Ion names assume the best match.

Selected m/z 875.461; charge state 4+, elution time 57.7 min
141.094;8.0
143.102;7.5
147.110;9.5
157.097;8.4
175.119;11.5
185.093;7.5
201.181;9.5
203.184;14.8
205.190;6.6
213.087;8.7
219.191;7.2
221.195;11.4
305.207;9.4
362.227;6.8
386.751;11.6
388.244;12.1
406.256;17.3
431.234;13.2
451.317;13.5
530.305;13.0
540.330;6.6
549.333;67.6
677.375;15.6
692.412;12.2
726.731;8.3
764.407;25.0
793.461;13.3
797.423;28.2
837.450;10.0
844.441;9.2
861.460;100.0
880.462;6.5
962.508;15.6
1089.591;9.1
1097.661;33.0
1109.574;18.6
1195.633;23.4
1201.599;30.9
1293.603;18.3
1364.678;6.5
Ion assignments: y1+ 175.119; y5+ 530.305; y6+ 677.375; y7+ 764.407; y8+ 861.460; y8++ 431.234; y9+ 962.508; y10+ 1109.574; y22++ 1201.599; b4++ 386.751; b7+ 1097.661; b7++ 549.333; b17++ 1089.591; b17+++ 726.731; b19++ 1195.633; b19+++ 797.423; y8-NH3+ 844.441; b7-H2O++ 540.330; PS-CO internal 157.097; PS internal 185.093; DP internal 213.087; PLRPLD internal 692.412
Suggested sequence: [iTRAQ8plex]-TPLRPLDPTRPQGINC[Carbamidomethyl]GPDFTPSFANLGR (90%)
Molecular formula: C147[13C]7H244N45[15N]O45S
Monoisotopic mass: 3497.8145 Da
Share of listed intensity explained: 72%
Neutral mass: 3497.815 Da
Order not fixed by the main ion series: T1-R4, P5-D7, P8-G17, P18-D19, A25-G28

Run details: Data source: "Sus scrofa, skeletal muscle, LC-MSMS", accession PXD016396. Species: Sus scrofa domesticus. The sample: run type: fraction series; strain: Duroc x Landrace x Large White crossbred; material: longissimus dorsi skeletal muscle; multiplexed diets: control (1.31% lysine), lysine deficiency (0.83% lysine), lysine rescue, pooled reference; fraction: 14. Proteolytic enzyme: trypsin. Instrument: Orbitrap Fusion; fragmentation: HCD.